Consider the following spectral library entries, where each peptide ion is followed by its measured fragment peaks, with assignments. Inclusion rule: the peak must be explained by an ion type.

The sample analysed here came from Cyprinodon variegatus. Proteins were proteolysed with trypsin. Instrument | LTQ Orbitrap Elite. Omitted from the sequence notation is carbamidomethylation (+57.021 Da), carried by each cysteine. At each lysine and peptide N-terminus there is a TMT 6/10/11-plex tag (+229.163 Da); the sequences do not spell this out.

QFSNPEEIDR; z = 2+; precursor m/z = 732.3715
102.055 = 5.4 "imm. E"; 112.087 = 8.9 "imm. R-NH3"; 120.081 = 6.6 "imm. F"; 158.093 = 13.7 "y(1)-NH3"; 175.119 = 100.0 "y(1)"; 230.170 = 77.2 "intact tag"; 273.119 = 22.0 "y(2)-NH3"; 290.146 = 9.2 "y(2)";
330.234 = 33.6 "a(1)"; 349.150 = 5.6 "FSN internal"; 356.145 = 47.3 "PEE internal"; 358.229 = 47.5 "b(1)"; 403.229 = 18.2 "y(3)"; 469.228 = 6.5 "PEEI internal"; 470.187 = 8.4 "NPEE internal"; 477.301 = 7.2 "a(2)";
505.296 = 29.1 "b(2)"; 532.273 = 19.0 "y(4)"; 564.332 = 5.8 "a(3)"; 584.253 = 10.2 "PEEID internal"; 592.328 = 28.2 "b(3)"; 678.380 = 15.5 "a(4)"; 688.359 = 7.7 "b(4)-H2O"; 706.373 = 81.9 "b(4)";
741.338 = 12.4 "y(6)-NH3"; 758.368 = 34.9 "y(6)"; 855.381 = 6.0 "y(7)-NH3"; 932.465 = 10.7 "b(6)"; 959.438 = 12.9 "y(8)"; 1061.508 = 21.4 "b(7)"; 1106.508 = 24.1 "y(9)"; 1463.726 = 51.3 "precursor"
How sure: 99%

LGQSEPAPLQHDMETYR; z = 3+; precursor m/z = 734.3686
101.071 = 7.9 "imm. Q"; 102.055 = 12.1 "imm. E"; 110.071 = 28.5 "imm. H"; 141.103 = 8.0 "PA-CO internal"; 169.098 = 7.4 "PA internal"; 175.119 = 7.6 "y(1)"; 183.149 = 19.1 "PL-CO internal"; 211.144 = 10.5 "PL internal";
230.171 = 25.2 "intact tag"; 253.093 = 17.2 "HD internal"; 315.261 = 5.9 "a(1)"; 338.184 = 4.8 "y(2)"; 339.204 = 8.7 "PLQ internal"; 343.256 = 11.3 "b(1)"; 400.276 = 15.1 "b(2)"; 439.232 = 9.0 "y(3)";
500.341 = 7.2 "a(3)"; 513.176 = 6.1 "HDME internal"; 528.335 = 45.2 "b(3)"; 531.725 = 5.3 "y(8)-NH3++"; 587.373 = 14.0 "a(4)"; 597.356 = 13.0 "b(4)-H2O"; 615.367 = 41.7 "b(4)"; 699.314 = 44.9 "y(5)";
716.414 = 37.7 "a(5)"; 744.409 = 100.0 "b(5)"; 814.340 = 33.3 "y(6)"; 841.458 = 20.4 "b(6)"; 884.503 = 26.8 "a(7)"; 912.498 = 37.3 "b(7)"; 951.400 = 32.1 "y(7)"; 1062.431 = 13.4 "y(8)-NH3";
1079.458 = 18.3 "y(8)"; 1192.538 = 12.7 "y(9)"; 1289.601 = 20.4 "y(10)"
How sure: 99%

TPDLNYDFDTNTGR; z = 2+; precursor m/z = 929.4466
112.087 = 5.7 "imm. R-NH3"; 120.081 = 11.4 "imm. F"; 136.076 = 9.5 "imm. Y"; 158.092 = 14.2 "y(1)-NH3"; 175.119 = 21.8 "y(1)"; 185.092 = 8.1 "PD-CO internal"; 213.087 = 29.3 "PD internal"; 215.114 = 6.0 "y(2)-NH3";
216.098 = 8.8 "TN internal"; 230.170 = 100.0 "intact tag"; 232.140 = 9.5 "y(2)"; 235.108 = 8.5 "DF-CO internal"; 263.102 = 8.3 "DF internal"; 303.223 = 61.4 "a(1)"; 316.162 = 8.2 "y(3)-NH3"; 326.170 = 16.4 "PDL internal";
331.218 = 51.4 "b(1)"; 333.188 = 7.6 "y(3)"; 393.142 = 5.3 "NYD internal"; 430.204 = 7.8 "y(4)-NH3"; 440.214 = 18.5 "PDLN internal"; 447.231 = 11.3 "y(4)"; 543.298 = 52.2 "b(3)"; 548.279 = 77.7 "y(5)";
646.278 = 5.6 "y(6)-NH3"; 656.382 = 10.5 "b(4)"; 663.306 = 8.0 "y(6)"; 718.305 = 7.4 "PDLNYD internal"; 770.426 = 25.9 "b(5)"; 810.375 = 49.5 "y(7)"; 925.403 = 5.6 "y(8)"; 1048.508 = 12.2 "b(7)";
1315.586 = 31.6 "y(11)"; 1413.580 = 5.6 "y(12)-NH3"; 1527.663 = 9.4 "y(13)"; 1528.657 = 13.4 "y(13) M+1"
How sure: 99%

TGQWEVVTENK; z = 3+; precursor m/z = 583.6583
102.055 = 20.6 "imm. E"; 159.092 = 49.0 "imm. W"; 171.149 = 3.6 "VV-CO internal"; 183.113 = 4.9 "VT-H2O internal"; 199.144 = 2.5 "VV internal"; 201.123 = 5.5 "VT internal"; 203.103 = 10.8 "TE-CO internal"; 213.087 = 2.5 "TE-H2O internal";
230.170 = 73.6 "intact tag"; 231.098 = 5.4 "TE internal"; 331.218 = 7.0 "b(1)"; 376.276 = 35.0 "y(1)"; 388.239 = 13.3 "b(2)"; 473.294 = 3.6 "y(2)-NH3"; 488.303 = 23.2 "a(3)"; 490.318 = 44.0 "y(2)";
516.298 = 85.6 "b(3)"; 601.350 = 4.3 "y(3)-H2O"; 619.361 = 29.4 "y(3)"; 674.381 = 27.9 "a(4)"; 702.373 = 61.3 "b(4)"; 720.409 = 45.1 "y(4)"; 803.424 = 30.4 "a(5)"; 819.479 = 13.7 "y(5)";
831.420 = 100.0 "b(5)"; 902.494 = 7.6 "a(6)"; 930.487 = 16.2 "b(6)"; 1029.551 = 2.9 "b(7)"
How sure: 99%

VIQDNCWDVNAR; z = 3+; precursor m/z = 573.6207
101.071 = 8.7 "imm. Q"; 112.087 = 3.7 "imm. R-NH3"; 133.043 = 26.7 "imm. C(cam)"; 158.093 = 18.2 "y(1)-NH3"; 159.092 = 74.1 "imm. W"; 175.119 = 39.6 "y(1)"; 186.087 = 10.4 "NA internal"; 187.108 = 20.7 "DV-CO internal";
214.119 = 5.7 "VN internal"; 215.103 = 13.6 "DV internal"; 229.129 = 10.9 "y(2)-NH3"; 230.077 = 8.0 "DN internal"; 230.170 = 54.8 "intact tag"; 244.093 = 3.3 "QD internal"; 246.156 = 13.1 "y(2)"; 301.244 = 37.7 "a(1)";
302.114 = 9.9 "WD internal"; 329.146 = 12.4 "DVN internal"; 329.238 = 100.0 "b(1)"; 343.172 = 23.0 "y(3)-NH3"; 360.199 = 20.9 "y(3)"; 414.327 = 10.7 "a(2)"; 442.242 = 3.7 "y(4)-NH3"; 442.323 = 86.8 "b(2)";
459.268 = 68.6 "y(4)"; 542.387 = 7.7 "a(3)"; 557.266 = 6.9 "y(5)-NH3"; 570.381 = 35.6 "b(3)"; 668.380 = 8.2 "b(4)-NH3"; 685.408 = 52.8 "b(4)"; 743.349 = 3.6 "y(6)-NH3"; 760.372 = 44.2 "y(6)";
771.456 = 6.9 "a(5)"; 782.429 = 3.6 "b(5)-NH3"; 799.451 = 21.4 "b(5)"; 920.404 = 13.1 "y(7)"; 931.488 = 6.9 "a(6)"; 959.480 = 7.7 "b(6)"
How sure: 99%

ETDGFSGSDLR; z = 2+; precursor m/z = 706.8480
120.081 = 13.3 "imm. F"; 158.093 = 14.9 "y(1)-NH3"; 175.119 = 42.0 "y(1)"; 230.170 = 96.2 "intact tag"; 271.176 = 13.4 "y(2)-NH3"; 274.103 = 3.9 "TDG internal"; 288.203 = 100.0 "y(2)"; 331.218 = 8.0 "a(1)";
359.213 = 13.5 "b(1)"; 575.287 = 24.0 "b(3)"; 632.309 = 19.0 "b(4)"; 751.384 = 10.6 "a(5)"; 779.374 = 10.4 "b(5)"; 838.407 = 36.8 "y(8)"; 866.403 = 3.6 "b(6)"; 923.423 = 4.8 "b(7)";
1125.493 = 14.1 "b(9)"; 1412.685 = 16.3 "precursor"
How sure: 99%